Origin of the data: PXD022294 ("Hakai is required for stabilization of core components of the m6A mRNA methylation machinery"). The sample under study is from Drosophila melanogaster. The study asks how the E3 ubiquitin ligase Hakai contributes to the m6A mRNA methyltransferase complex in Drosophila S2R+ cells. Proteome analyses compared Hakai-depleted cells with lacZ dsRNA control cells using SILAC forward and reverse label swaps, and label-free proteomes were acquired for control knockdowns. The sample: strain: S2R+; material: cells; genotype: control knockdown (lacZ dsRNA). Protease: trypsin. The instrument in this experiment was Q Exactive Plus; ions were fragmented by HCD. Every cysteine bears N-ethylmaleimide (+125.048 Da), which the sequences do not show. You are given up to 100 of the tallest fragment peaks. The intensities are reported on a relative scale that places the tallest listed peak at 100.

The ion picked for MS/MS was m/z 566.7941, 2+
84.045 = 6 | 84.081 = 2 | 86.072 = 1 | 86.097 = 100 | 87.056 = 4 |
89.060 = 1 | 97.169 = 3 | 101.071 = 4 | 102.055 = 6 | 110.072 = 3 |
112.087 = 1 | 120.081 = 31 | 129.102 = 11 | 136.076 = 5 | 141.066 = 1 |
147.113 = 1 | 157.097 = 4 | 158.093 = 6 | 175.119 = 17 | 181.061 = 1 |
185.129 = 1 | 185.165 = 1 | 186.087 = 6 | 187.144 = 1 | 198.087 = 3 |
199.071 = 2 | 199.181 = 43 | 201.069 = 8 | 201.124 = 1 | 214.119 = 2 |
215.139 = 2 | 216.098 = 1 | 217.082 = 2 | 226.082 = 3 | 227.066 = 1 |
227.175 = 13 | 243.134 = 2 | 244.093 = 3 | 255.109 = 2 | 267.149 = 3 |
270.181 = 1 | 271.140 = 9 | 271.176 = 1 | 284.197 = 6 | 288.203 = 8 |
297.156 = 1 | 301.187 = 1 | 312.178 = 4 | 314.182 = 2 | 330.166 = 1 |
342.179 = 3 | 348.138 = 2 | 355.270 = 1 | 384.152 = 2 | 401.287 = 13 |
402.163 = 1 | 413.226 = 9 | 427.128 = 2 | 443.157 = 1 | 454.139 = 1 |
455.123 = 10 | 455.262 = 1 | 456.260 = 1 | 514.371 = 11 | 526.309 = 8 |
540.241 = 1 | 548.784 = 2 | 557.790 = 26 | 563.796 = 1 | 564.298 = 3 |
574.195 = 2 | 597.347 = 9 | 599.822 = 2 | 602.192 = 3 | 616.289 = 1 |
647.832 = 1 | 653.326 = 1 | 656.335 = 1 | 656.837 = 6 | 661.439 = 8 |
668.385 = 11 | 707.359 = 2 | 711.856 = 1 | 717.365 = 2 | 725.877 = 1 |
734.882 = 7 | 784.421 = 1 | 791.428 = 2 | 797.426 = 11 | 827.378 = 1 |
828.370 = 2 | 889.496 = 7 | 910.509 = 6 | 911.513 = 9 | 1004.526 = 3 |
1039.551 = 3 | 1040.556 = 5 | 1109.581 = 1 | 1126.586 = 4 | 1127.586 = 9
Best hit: QDCFLLLR
Reliability: 99%
Alternative assignments: n/a
Modifications: only the fixed ones
Molecular formula: C51H81N13O14S
Monoisotopic mass: 1131.5747 Da
Precursor mass error: -0.9 ppm
Taxon: Drosophila melanogaster
Stretches of unproven order: none
Peak identities: 86.097 is Imm-L/I, 120.081 is Imm-F, 557.790 is precursor-H2O++, 175.119 is y1, 401.287 is y3, 514.371 is y4, 455.123 is b3-NH3, 661.439 is y5, 288.203 is y2, 889.496 is y6, 84.045 is Imm-Q-NH3, 158.093 is y1-NH3, 101.071 is a1, 226.082 is b2-H2O, 1004.526 is y7, 602.192 is b4-NH3, 244.093 is b2, 112.087 is Imm-R-NH3, 227.066 is b2-NH3, 454.139 is b3-H2O, 827.378 is b6-H2O, 216.098 is a2, 271.176 is y2-NH3
Further peaks fit a co-eluting peptide: LLGVNASELEAALTHR, charge 3, m/z 565.31; its peaks: 227.175 is b2, 284.197 is b3, 312.178 is y2, 413.226 is y3, 526.309 is y4, 597.347 is y5, 668.385 is y6, 784.421 is b8, 797.426 is y7, 910.509 is y8, 1039.551 is y9, 1126.586 is y10